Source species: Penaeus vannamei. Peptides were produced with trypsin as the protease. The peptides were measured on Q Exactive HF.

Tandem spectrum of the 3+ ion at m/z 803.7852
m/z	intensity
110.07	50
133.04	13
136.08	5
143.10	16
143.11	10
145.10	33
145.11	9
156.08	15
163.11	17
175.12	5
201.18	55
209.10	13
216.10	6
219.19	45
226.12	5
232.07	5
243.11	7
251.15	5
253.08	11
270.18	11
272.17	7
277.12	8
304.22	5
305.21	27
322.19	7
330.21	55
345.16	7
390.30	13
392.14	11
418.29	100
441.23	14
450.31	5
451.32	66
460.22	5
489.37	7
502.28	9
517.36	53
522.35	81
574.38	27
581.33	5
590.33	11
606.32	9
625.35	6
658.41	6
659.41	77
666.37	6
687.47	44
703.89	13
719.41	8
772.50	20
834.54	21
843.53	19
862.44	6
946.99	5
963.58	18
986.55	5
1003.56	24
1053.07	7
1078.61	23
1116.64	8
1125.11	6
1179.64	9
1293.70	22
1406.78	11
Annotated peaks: 110.07 (imm. H) | 133.04 (imm. C(cam)) | 209.10 (int HA) | 216.10 (int TN) | 232.07 (int C[Carbamidomethyl]A) | 251.15 (int IH) | 270.18 (int VGL) | 277.12 (int FE) | 305.21 (intact tag) | 322.19 (int AIH) | 330.21 (y(3)^2+) | 345.16 (int LC[Carbamidomethyl]A) | 390.30 (a(1)) | 392.14 (int FED) | 418.29 (b(1)) | 451.32 (y(1)) | 489.37 (a(2)) | 502.28 (y(6)^2+) | 517.36 (b(2)) | 522.35 (y(2)) | 574.38 (b(3)) | 659.41 (y(3)) | 666.37 (y(9)^2+) | 687.47 (b(4)) | 772.50 (y(4)) | 834.54 (b(5)) | 843.53 (y(5)) | 946.99 (y(14)^2+) | 963.58 (b(6)) | 1003.56 (y(6)) | 1078.61 (b(7)) | 1116.64 (y(7)) | 1179.64 (b(8)) | 1293.70 (b(9)) | 1406.78 (b(10))
Rank 1: [iTRAQ8plex]-LVGLFEDTNLC[Carbamidomethyl]AIHAK[iTRAQ8plex] (0.99)
Calculated monoisotopic mass: 2408.3347 Da
Error: -0.4 ppm
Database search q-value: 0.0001
Measured neutral mass: 2408.334 Da
Cleavage: one end was not made by the enzyme